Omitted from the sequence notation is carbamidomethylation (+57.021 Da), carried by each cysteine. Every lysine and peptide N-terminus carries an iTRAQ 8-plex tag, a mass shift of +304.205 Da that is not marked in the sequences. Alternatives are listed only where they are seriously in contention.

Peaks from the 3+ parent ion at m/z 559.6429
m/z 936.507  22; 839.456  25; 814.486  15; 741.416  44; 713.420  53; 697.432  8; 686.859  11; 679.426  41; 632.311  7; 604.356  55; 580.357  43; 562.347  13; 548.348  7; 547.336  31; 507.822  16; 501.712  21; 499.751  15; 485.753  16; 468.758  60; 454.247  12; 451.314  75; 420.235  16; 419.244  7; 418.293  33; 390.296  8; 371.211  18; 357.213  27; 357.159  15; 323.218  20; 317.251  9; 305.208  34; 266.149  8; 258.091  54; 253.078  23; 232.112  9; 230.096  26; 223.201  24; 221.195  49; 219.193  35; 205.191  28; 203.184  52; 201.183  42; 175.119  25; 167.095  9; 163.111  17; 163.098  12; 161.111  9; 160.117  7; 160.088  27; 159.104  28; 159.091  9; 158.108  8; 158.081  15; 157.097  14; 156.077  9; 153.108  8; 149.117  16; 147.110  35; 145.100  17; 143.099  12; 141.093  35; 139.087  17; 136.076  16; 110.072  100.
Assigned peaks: 110.072 Imm-H, 451.314 y_1, 468.758 y_5(2+), 604.356 b_3, 713.420 a_4, 741.416 b_4, 580.357 y_2, 679.426 y_3, 305.208 tag ion, 418.293 b_1, 547.336 b_2, 839.456 y_4, 936.507 y_5, 371.211 b_4(2+), 420.235 y_4(2+), 357.159 int. PCV, 499.751 b_6(2+), 562.347 y_2-H2O, 390.296 a_1
First choice: LEGHPCVEK
ID confidence: 0.99
Other possibilities: none
Formula: C59[13C]14H121N19[15N]2O21S; Calculated mass: 1675.9177 Da; Intensity explained: 44%; Bonds covered: 8 of 8; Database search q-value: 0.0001; Cleavage: one end was not made by the enzyme

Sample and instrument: Organism: Penaeus vannamei. The sample: material: hepatopancreas; treatment: white spot syndrome virus infection; time: 12 h post infection. The proteins had been digested by trypsin. Instrument of acquisition: Q Exactive HF.